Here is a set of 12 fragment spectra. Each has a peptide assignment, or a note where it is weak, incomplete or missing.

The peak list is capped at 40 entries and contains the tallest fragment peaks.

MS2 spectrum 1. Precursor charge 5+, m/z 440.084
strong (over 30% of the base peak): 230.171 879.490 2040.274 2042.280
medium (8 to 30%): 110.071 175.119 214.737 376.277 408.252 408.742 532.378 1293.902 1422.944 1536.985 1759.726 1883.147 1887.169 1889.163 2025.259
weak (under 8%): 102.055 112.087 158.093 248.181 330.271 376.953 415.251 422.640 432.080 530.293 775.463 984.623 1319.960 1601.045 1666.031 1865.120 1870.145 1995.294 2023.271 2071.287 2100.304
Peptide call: not identified

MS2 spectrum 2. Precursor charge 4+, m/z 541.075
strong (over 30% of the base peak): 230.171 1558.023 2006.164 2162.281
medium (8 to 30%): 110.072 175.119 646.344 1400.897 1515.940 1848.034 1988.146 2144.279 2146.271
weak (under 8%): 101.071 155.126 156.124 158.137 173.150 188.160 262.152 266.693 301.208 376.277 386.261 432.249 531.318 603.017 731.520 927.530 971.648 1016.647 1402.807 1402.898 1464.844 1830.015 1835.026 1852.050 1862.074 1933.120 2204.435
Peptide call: [+229.1629]-AMVDSQQK[+229.1629]SPVK[+229.1629]R
Chance of being right: 0.85
Next best: anything else, 0.15
Explained peaks:
- 175.119: y(1)
- 266.693: y(2)^2
- 1515.940: y(9)
- 301.208: b(1)
- 432.249: b(2)
- 531.318: b(3)
- 646.344: b(4)
- 101.071: imm Q
- 230.171: intact tag

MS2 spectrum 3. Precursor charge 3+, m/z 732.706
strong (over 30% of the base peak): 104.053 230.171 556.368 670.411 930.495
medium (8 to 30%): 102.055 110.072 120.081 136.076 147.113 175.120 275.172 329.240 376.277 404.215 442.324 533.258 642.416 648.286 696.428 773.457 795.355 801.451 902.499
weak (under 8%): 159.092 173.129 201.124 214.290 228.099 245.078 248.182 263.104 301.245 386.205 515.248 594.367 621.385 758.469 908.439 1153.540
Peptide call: no confident match

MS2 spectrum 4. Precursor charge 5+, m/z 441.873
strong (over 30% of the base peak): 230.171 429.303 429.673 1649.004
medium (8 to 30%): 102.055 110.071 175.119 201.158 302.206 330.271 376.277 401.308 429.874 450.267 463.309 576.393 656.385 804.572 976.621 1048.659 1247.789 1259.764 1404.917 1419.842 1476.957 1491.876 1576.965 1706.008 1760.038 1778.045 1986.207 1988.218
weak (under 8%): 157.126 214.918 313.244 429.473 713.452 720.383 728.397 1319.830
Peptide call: not identified

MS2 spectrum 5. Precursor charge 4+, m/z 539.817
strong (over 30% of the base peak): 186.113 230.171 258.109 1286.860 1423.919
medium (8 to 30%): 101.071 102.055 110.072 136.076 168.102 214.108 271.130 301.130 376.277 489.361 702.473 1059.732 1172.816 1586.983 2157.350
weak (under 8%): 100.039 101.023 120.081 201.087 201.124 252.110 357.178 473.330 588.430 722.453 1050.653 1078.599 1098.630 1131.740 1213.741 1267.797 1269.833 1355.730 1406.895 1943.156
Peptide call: none found

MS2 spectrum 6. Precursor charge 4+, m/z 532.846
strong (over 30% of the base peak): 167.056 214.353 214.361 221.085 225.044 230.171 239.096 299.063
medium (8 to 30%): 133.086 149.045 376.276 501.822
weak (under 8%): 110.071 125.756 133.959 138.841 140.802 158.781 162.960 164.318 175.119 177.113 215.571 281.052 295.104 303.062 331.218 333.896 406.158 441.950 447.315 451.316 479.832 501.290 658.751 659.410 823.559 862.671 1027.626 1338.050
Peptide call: no confident match

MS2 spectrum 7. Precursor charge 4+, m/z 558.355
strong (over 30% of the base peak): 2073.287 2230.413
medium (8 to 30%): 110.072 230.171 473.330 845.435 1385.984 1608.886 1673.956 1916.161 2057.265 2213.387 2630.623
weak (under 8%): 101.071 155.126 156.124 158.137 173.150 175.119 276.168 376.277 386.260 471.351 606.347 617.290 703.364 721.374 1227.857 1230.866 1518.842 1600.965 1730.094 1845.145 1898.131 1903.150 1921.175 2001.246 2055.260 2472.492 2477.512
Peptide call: unidentified

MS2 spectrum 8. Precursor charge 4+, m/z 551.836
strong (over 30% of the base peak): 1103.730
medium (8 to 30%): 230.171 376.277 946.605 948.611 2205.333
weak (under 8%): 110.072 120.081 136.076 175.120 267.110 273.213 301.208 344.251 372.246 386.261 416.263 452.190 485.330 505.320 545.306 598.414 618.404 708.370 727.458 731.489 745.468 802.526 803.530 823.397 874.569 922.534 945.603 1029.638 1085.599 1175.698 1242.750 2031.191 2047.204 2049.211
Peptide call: [+229.1629]-VDK[+229.1629]LDVNIK[+229.1629]STER
Chance of being right: 0.70
Next best: anything else, 0.30
Explained peaks:
- 175.120: y(1)
- 1175.698: y(8)
- 1029.638: b(5)
- 1242.750: b(7)
- 416.263: a(2)
- 230.171: intact tag

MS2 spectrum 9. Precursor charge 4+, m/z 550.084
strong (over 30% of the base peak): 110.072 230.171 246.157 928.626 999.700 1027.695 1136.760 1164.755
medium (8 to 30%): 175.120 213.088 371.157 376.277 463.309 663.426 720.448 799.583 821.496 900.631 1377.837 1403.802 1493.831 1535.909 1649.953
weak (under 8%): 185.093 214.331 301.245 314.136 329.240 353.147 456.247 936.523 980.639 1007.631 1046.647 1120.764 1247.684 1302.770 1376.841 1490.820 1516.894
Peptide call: no peptide assigned

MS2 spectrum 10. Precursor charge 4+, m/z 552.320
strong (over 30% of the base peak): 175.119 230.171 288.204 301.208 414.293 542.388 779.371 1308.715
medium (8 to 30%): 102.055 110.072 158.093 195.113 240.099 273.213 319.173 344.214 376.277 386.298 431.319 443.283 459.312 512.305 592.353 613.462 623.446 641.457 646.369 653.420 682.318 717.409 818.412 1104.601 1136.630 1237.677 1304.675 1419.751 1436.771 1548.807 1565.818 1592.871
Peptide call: [+229.1629]-ALQVK[+229.1629]K[+229.1629]AC[+57.0215]PMC[+57.0215]GR
Chance of being right: 0.60
Next best: anything else, 0.40
Explained peaks:
- 175.119: y(1)
- 1565.818: y(9)
- 301.208: b(1)
- 414.293: b(2)
- 158.093: y(1)-NH3
- 1548.807: y(9)-NH3
- 273.213: a(1)
- 386.298: a(2)
- 230.171: intact tag

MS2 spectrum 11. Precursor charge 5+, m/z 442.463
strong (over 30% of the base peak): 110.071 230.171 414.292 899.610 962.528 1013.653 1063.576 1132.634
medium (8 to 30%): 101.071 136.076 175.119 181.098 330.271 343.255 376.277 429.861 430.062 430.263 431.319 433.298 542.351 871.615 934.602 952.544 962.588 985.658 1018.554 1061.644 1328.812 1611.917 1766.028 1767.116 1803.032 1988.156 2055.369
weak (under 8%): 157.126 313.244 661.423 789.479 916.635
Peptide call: unknown

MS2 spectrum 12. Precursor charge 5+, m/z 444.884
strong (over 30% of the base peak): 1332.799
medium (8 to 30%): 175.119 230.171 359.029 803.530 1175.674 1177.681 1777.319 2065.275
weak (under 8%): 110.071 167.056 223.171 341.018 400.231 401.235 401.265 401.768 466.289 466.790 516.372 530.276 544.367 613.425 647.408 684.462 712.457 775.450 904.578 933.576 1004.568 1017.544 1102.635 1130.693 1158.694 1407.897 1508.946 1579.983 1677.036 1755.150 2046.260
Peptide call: not identified

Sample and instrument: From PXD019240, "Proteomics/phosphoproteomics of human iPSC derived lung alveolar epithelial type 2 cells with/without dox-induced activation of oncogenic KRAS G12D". Source species: Homo sapiens. Protease: trypsin. Recorded on Q Exactive HF-X. Fragments with a clear isotope pattern were recalculated as singly charged ions.